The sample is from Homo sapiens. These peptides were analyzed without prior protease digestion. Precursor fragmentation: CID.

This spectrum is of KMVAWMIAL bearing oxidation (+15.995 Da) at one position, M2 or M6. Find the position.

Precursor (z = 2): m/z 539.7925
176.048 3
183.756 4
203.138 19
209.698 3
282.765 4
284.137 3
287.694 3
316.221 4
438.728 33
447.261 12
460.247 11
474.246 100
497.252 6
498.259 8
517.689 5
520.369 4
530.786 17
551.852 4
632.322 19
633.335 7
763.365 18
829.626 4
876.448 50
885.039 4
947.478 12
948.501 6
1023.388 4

Agreement with y4 at 447.261, b5 at 632.322 and y5 at 633.335 is found for M2 but not for M6. M2 carries the modification: KM(ox)VAWMIAL.

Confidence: 99%
Peak assignments: y2 at 203.14 | y3 at 316.22 | b7(2+) at 438.73 | y4 at 447.26 | b8(2+) at 474.25 | prec-H2O(2+) at 530.79 | b5 at 632.32 | y5 at 633.34 | b6 at 763.37 | b7 at 876.45 | b8 at 947.48